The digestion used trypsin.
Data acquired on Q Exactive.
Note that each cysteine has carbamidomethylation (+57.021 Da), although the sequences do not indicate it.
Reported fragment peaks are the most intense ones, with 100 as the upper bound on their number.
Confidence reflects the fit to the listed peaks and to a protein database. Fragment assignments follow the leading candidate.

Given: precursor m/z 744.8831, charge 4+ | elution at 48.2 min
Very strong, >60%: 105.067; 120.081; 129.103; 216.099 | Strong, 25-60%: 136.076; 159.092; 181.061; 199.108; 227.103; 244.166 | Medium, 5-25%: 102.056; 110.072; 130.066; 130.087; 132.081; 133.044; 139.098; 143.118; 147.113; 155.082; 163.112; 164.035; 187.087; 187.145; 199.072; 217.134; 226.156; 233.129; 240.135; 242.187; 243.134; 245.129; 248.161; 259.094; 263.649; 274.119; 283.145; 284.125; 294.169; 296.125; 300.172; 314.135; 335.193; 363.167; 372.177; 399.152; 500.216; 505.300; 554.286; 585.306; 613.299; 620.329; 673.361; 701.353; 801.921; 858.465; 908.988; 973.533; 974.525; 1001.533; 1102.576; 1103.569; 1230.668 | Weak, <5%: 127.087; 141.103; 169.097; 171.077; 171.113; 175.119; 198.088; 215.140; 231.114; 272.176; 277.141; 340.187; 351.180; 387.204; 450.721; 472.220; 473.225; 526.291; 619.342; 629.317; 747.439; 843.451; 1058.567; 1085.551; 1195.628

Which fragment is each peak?
147.113 [y(1)]; 248.161 [y(2)]; 335.193 [y(3)]; 505.300 [y(5)]; 619.342 [y(6)]; 747.439 [y(7)]; 973.533 [y(9)]; 1102.576 [y(10)]; 1230.668 [y(11)]; 1001.533 [y(17) 2+]; 216.099 [b(2)]; 363.167 [b(3)]; 129.103 [y(1)-H2O]; 130.087 [y(1)-NH3]; 858.465 [y(8)-H2O]; 1085.551 [y(10)-NH3]; 198.088 [b(2)-H2O]; 199.072 [b(2)-NH3]; 296.125 [internal PES-H2O]; 314.135 [internal PES]; 372.177 [internal IEE]; 387.204 [internal SWL]; 473.225 [internal TIEE]; 500.216 [internal PESW]; 613.299 [internal PESWL]; 102.056 [E immonium]; 120.081 [F immonium]; 1103.569 [y(10) isotope]

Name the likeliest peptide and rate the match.
SQFPESWLWTIEELKEPEKNGISTK (99%)

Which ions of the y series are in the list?
y1, y2, y3, y5, y6, y7, y9, y10, y11 and y17.

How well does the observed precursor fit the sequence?
Calculated m/z 744.8802 implies an error of +3.9 ppm.

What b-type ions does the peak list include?
b2 and b3.

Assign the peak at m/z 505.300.
The ion y(5) gives the peak at m/z 505.300; it corresponds to the last 5 residues (GISTK), charge 1+.